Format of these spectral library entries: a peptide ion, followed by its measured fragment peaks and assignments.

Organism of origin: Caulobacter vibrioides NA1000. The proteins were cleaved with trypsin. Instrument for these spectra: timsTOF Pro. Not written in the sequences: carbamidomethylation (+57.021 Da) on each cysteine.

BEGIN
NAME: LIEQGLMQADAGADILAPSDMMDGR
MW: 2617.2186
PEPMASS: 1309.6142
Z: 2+
| Ion m/z | I(rel) | assignment |
| --- | --- | --- |
| 315.15 | 1 |  |
| 347.17 | 2 | y3 |
| 430.26 | 1 |  |
| 440.21 | 1 |  |
| 519.22 | 2 |  |
| 609.25 | 1 | y5 |
| 618.22 | 1 |  |
| 654.38 | 4 | b6 |
| 687.37 | 2 |  |
| 785.43 | 1 | b7 |
| 908.35 | 33 | y8 |
| 910.29 | 2 |  |
| 913.48 | 2 | b8 |
| 915.48 | 2 |  |
| 979.39 | 7 | y9 |
| 1092.47 | 4 | y10 |
| 1099.56 | 2 | b10 |
| 1100.62 | 1 |  |
| 1108.65 | 2 |  |
| 1124.99 | 2 |  |
| 1132.51 | 1 |  |
| 1196.52 | 1 | y23^2+ |
| 1197.41 | 1 |  |
| 1197.54 | 1 |  |
| 1205.56 | 2 | y11 |
| 1211.03 | 2 |  |
| 1218.12 | 1 |  |
| 1230.61 | 1 |  |
| 1300.62 | 2 | prec-18^2+ |
| 1301.61 | 3 |  |
| 1320.60 | 2 | y12 |
| 1449.65 | 1 |  |
| 2618.23 | 100 | prec |
| 2621.23 | 22 |  |
END
Certainty: very high

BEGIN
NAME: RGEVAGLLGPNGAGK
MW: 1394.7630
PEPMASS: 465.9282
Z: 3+
| Ion m/z | I(rel) | assignment |
| --- | --- | --- |
| 258.17 | 2 |  |
| 276.17 | 2 |  |
| 294.18 | 22 |  |
| 295.14 | 8 |  |
| 300.17 | 2 |  |
| 312.13 | 4 |  |
| 329.15 | 9 |  |
| 329.16 | 18 |  |
| 332.19 | 8 | y4 |
| 340.16 | 8 | int PNGA |
| 352.16 | 3 |  |
| 369.19 | 3 |  |
| 380.16 | 4 |  |
| 397.19 | 3 |  |
| 399.23 | 3 |  |
| 411.23 | 3 |  |
| 412.18 | 3 |  |
| 414.25 | 5 | a4 |
| 417.73 | 2 |  |
| 424.23 | 3 | b4-18 |
| 425.21 | 5 | b4-17 |
| 429.21 | 5 | y5-17 |
| 440.78 | 3 |  |
| 442.24 | 42 | b4 |
| 444.24 | 2 |  |
| 457.20 | 4 |  |
| 458.28 | 3 |  |
| 482.26 | 3 |  |
| 487.24 | 5 |  |
| 496.29 | 7 |  |
| 508.25 | 3 |  |
| 513.27 | 6 | b5 |
| 513.31 | 36 |  |
| 524.28 | 3 | b11-17^2+ |
| 525.28 | 3 |  |
| 526.26 | 3 | y6-17 |
| 526.31 | 4 |  |
| 528.31 | 3 |  |
| 540.32 | 6 |  |
| 541.31 | 100 |  |
| 543.27 | 3 |  |
| 543.29 | 14 | y6 |
| 570.30 | 47 | b6 |
| 570.36 | 4 |  |
| 583.31 | 4 | y13-17^2+ |
| 600.31 | 34 | y7 |
| 602.31 | 6 |  |
| 605.40 | 4 |  |
| 612.38 | 65 |  |
| 623.35 | 11 |  |
| 623.37 | 3 |  |
| 640.38 | 70 |  |
| 655.39 | 32 | a7 |
| 657.41 | 4 |  |
| 683.39 | 39 | b7 |
| 713.40 | 5 | y8 |
| 744.46 | 3 |  |
| 759.45 | 28 |  |
| 787.45 | 30 |  |
| 804.46 | 11 |  |
| 826.48 | 2 | y9 |
| 833.42 | 2 |  |
| 933.55 | 54 |  |
| 991.57 | 6 |  |
END
Certainty: very high